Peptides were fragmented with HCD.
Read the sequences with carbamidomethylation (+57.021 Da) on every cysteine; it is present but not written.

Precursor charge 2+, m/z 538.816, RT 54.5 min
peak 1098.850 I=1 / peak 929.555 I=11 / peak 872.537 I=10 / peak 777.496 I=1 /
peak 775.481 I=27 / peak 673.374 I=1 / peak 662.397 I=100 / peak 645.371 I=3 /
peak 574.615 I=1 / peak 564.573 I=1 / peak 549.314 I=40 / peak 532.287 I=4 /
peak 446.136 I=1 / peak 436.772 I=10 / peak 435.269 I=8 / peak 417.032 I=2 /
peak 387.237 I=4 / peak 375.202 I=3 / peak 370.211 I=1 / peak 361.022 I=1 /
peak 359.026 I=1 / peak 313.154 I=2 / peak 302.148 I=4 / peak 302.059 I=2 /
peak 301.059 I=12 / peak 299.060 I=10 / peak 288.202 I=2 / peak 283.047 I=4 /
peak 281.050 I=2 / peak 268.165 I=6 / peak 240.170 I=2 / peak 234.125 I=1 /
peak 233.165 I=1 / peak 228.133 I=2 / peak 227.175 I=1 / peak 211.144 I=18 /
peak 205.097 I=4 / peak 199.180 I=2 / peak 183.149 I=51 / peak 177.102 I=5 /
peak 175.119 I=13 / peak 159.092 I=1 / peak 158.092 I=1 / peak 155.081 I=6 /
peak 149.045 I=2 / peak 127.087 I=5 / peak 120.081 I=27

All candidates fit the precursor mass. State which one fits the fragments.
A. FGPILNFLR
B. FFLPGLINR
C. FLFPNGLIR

Answer: A (FGPILNFLR). Count of matched b and y ions: 11 for A, 2 for B and 3 for C.

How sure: 99%
Ions assigned: 120.081 = F immonium; 127.087 = internal GP-CO; 155.081 = internal GP; 158.092 = y1-NH3; 175.119 = y1; 177.102 = a2; 183.149 = internal PI-CO; 199.180 = internal IL-CO; 205.097 = b2; 211.144 = internal PI; 227.175 = internal IL; 228.133 = internal LN; 268.165 = internal GPI; 288.202 = y2; 302.148 = b3; 375.202 = internal LNF; 435.269 = y3; 436.772 = y7 2+; 532.287 = y4-NH3; 549.314 = y4; 645.371 = y5-NH3; 662.397 = y5; 775.481 = y6; 872.537 = y7; 929.555 = y8